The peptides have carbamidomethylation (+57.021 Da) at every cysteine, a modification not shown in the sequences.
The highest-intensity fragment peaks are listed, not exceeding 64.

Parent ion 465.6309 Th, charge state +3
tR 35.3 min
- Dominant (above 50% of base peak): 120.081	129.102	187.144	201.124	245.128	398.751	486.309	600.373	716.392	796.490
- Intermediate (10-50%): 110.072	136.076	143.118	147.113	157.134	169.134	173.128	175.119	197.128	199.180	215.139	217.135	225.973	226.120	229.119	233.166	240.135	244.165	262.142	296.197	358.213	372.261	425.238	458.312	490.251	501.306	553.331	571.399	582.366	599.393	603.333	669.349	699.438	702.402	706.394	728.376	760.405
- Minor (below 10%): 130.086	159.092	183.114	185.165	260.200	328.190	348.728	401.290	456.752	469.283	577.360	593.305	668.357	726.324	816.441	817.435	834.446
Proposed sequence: KLPFIPVVEKPK
Confidence: confident
Chemical formula: C69H115N15O15
Monoisotopic mass: 1393.8697 Da
Error: +0.8 ppm
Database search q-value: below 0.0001
Fragment annotation: {"120.081": "imm. F", "129.102": "y1-H2O", "130.086": "y1-NH3", "147.113": "y1", "244.165": "y2", "296.197": "int. PVV", "328.190": "int. VVE", "348.728": "b6++", "358.213": "int. LPF", "372.261": "y3", "398.751": "y7++", "425.238": "int. PVVE", "458.312": "a4", "469.283": "b4-NH3", "486.309": "b4", "501.306": "y4", "553.331": "int. PVVEK", "571.399": "a5", "577.360": "y10++", "582.366": "b5-NH3", "599.393": "b5", "600.373": "y5", "699.438": "y6", "796.490": "y7"}

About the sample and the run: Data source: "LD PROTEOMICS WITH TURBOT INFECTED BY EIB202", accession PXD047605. Organism of origin: Scophthalmus maximus. Sample details: material: liver lipid droplets; time: 48 hours post-injection; treatment: PBS injection (control). Enzymatic digestion was performed using trypsin. Instrument used: Q Exactive HF. Fragmentation used: HCD.